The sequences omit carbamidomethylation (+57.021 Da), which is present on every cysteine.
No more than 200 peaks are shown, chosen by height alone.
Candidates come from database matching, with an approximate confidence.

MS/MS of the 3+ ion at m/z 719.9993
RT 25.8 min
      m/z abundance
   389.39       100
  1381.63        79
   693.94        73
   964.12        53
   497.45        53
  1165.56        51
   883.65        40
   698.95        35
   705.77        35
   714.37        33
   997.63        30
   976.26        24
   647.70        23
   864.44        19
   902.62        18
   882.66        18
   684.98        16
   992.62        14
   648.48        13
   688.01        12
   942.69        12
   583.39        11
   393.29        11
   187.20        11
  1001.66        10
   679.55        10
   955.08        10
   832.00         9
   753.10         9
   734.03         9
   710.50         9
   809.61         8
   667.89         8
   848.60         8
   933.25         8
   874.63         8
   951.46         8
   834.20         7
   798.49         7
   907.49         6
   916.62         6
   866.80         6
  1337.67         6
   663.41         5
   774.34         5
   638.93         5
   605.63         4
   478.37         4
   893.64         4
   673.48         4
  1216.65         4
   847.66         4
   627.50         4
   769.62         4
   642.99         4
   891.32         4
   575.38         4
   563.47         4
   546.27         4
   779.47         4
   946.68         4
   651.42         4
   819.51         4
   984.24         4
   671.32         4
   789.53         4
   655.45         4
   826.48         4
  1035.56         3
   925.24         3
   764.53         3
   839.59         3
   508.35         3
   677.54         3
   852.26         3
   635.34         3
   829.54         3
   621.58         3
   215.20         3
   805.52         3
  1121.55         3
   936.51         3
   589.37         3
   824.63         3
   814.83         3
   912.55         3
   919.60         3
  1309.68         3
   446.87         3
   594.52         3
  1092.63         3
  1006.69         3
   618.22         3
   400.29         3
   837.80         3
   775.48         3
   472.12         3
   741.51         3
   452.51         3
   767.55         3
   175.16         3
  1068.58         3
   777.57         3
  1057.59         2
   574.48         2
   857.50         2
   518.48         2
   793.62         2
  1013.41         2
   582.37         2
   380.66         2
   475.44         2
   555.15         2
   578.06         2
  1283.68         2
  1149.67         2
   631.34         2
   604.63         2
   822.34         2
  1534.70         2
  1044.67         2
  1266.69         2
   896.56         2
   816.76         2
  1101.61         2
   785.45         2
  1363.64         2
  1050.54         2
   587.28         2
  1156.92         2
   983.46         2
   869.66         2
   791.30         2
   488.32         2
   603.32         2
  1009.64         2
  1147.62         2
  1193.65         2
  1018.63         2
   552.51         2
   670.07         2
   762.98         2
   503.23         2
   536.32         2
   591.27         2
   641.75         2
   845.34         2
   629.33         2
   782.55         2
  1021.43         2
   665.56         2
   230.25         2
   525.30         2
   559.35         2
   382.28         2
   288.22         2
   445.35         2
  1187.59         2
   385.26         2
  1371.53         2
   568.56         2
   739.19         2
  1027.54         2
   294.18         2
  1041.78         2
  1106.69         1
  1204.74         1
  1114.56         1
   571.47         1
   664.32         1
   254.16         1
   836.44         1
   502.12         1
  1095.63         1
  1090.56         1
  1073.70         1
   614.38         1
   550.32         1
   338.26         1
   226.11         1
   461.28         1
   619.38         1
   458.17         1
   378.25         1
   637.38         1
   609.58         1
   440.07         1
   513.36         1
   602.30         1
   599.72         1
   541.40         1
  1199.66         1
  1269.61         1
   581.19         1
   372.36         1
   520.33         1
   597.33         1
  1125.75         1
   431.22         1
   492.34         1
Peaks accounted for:
y1 175.16
y3 393.29
y11^2 647.70
y12^2 705.77
y13^2 734.03
b2 215.20
b8 864.44
b9^2 497.45
b10 1050.54
b12 1266.69
b13 1381.63
b16^2 883.65
b18^2 992.62
b13-H2O 1363.64
a2 187.20
y10^3 or y6^2 389.39
y10^2 or b11^2 583.39
y10 or b11 1165.56
precursor-H2O^3 714.37
Interpretation: TIYTGRGDEGDTDLRDMSR
P(correct): 99%
Molecular formula: C86H140N28O35S; Error: +0.2 ppm; Intensity explained: 38%; Bond coverage: 10 of 18; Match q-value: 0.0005; Neutral mass: 2156.976 Da

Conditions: Conditions of this sample: run type: fraction series; organism: Candidatus Nanohaloarchaeum antarcticus with Halorubrum lacusprofundi (enrichment co-culture); material: cells (whole cell protein extract); extract: SDS-PAGE gel slice, in-gel trypsin digest; fraction: gel slice below 52 kDa. The protein sample was treated with trypsin for digestion. What were the spectra measured on? Orbitrap Fusion Lumos. MS2 resolution: low (0.5 m/z tolerance).